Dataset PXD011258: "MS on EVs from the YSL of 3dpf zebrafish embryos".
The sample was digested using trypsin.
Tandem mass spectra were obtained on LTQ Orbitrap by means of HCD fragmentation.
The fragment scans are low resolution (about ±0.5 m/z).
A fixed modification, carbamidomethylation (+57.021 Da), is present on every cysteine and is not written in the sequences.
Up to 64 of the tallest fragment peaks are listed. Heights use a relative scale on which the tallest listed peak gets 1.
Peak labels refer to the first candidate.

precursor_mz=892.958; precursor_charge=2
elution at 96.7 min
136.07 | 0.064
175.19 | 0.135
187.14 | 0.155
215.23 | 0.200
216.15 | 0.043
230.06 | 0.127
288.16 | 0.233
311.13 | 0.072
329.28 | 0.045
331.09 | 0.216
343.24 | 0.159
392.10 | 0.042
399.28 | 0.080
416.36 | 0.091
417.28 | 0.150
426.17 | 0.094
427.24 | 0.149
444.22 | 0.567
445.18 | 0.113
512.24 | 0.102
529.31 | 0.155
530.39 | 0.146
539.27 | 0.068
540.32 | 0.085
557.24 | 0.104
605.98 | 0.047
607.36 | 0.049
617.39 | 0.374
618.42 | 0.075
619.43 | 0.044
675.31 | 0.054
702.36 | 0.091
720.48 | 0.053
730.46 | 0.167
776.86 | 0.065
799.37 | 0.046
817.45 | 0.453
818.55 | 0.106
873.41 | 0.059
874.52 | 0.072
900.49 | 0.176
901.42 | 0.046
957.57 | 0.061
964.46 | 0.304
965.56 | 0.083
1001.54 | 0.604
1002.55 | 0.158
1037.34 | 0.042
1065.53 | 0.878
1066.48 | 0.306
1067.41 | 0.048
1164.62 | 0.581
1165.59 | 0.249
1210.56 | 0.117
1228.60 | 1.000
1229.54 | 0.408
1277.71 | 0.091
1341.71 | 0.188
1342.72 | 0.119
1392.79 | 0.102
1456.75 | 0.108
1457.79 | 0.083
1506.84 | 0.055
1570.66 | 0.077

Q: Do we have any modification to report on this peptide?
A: Yes. The peptide carries the following: oxidation on M8.

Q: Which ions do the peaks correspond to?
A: 136.07 -> immonium Y, 175.19 -> y1, 187.14 -> a2, 215.23 -> b2, 288.16 -> y2, 311.13 -> b3-H2O, 329.28 -> b3, 399.28 -> y3-H2O, 416.36 -> a4, 417.28 -> y3, 426.17 -> b4-H2O, 427.24 -> b4-NH3, 444.22 -> b4, 445.18 -> b4 isotope, 512.24 -> y4-H2O, 529.31 -> a5, 530.39 -> y4, 539.27 -> b5-H2O, 540.32 -> b5-NH3, 557.24 -> b5, 605.98 -> y10-H2O++, 617.39 -> y5, 618.42 -> y5 isotope, 702.36 -> b6-H2O, 720.48 -> b6, 730.46 -> y6, 776.86 -> y13-H2O++, 799.37 -> y7-H2O, 817.45 -> y7, 818.55 -> y7 isotope, 964.46 -> y8, 965.56 -> y8 isotope, 1037.34 -> b9-H2O, 1065.53 -> y9, 1066.48 -> y9 isotope, 1210.56 -> y10-H2O, 1228.60 -> y10, 1229.54 -> y10 isotope, 1341.71 -> y11, 1342.72 -> y11 isotope, 1456.75 -> y12, 1457.79 -> y12 isotope, 1570.66 -> y13

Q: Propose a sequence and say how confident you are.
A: LTNDLYTM[Oxidation]SLSLEIR
Assignment confidence: near certain

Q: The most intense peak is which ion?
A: Ion y10 is the peak at m/z 1228.60: the last 10 residues (YTMSLSLEIR), charge 1+.